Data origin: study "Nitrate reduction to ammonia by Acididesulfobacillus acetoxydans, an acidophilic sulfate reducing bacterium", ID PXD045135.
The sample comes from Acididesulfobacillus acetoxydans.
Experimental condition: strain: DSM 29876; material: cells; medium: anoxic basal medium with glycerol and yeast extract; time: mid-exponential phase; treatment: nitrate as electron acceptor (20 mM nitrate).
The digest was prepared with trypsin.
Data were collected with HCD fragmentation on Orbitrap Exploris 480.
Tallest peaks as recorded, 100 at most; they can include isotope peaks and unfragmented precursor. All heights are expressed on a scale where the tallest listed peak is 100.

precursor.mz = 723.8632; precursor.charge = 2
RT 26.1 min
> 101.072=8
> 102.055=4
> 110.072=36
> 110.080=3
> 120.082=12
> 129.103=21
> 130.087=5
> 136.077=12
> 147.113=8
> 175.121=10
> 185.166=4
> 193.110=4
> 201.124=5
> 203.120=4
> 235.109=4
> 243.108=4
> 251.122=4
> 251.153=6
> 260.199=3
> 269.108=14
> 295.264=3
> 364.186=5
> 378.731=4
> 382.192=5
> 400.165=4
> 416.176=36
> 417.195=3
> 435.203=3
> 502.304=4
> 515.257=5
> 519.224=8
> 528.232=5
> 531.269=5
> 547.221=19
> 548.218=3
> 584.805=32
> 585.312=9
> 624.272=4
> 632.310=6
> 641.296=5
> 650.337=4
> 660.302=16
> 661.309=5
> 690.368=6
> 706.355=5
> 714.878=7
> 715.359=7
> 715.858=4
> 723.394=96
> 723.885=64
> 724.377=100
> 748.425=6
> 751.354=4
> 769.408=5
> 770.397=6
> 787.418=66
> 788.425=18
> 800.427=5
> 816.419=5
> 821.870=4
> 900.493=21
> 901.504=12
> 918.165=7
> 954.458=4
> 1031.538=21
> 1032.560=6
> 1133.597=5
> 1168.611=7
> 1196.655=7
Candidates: {"FMHMLPGMNQLK": "99%"}
Mods: none
Elemental formula: C64H103N17O15S3
Share of listed intensity explained: 50%
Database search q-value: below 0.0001
From protein: MCRA family (DEACI_2923, A0A8S0W4C8)
Marked peaks:
101.07 immonium Q
110.07 immonium H
120.08 immonium F
129.10 y1-18
130.09 y1-17
147.11 y1
243.11 int NQ
251.12 a2
260.20 y2
269.11 int MH
382.19 int HML
400.17 int PGMN
416.18 b3
502.30 y4
519.22 a4
547.22 b4
584.81 y10^2
585.31 y10^2 M+1
632.31 a5
650.34 y11^2
660.30 b5
661.31 b5 M+1
690.37 y6
715.36 precursor-17^2
715.86 precursor-17^2 M+1
770.40 y7-17
787.42 y7
788.43 y7 M+1
900.49 y8
901.50 y8 M+1
1031.54 y9
1168.61 y10